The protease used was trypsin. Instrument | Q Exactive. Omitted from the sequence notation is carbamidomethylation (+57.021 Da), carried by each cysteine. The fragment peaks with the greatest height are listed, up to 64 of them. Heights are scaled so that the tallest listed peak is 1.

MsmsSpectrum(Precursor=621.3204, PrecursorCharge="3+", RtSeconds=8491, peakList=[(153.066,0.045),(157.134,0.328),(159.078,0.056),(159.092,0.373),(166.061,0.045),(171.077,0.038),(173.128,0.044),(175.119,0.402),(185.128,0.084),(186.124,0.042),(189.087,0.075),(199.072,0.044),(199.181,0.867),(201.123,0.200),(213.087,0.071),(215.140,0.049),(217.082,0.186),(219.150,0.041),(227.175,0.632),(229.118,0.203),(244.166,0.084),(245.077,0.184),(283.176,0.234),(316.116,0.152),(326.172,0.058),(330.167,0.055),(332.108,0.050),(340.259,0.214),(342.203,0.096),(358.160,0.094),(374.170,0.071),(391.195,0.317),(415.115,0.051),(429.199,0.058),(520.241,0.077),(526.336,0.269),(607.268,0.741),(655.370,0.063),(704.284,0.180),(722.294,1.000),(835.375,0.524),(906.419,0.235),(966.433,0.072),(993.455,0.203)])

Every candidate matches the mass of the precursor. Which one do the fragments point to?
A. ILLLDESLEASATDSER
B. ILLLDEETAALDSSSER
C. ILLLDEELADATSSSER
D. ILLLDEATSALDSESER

Answer D: ILLLDEATSALDSESER. Matched b and y ions per candidate: 5 for A, 4 for B, 4 for C and 10 for D.

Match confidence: 99%
Assigned peaks:
157.134 AL-CO internal
159.078 SA internal
171.077 TS-H2O internal
175.119 y1
185.128 AL internal
189.087 TS internal
199.072 SE-H2O internal
199.181 a2
201.123 LD-CO internal
217.082 SE internal
227.175 b2
229.118 LD internal
245.077 DE internal
316.116 DEA internal
332.108 DSE internal
340.259 b3
342.203 LLD internal
358.160 LDE internal
374.170 y3-NH3
391.195 y3
429.199 LDEA internal
520.241 y4
607.268 y5
704.284 y6-H2O
722.294 y6
835.375 y7
906.419 y8
993.455 y9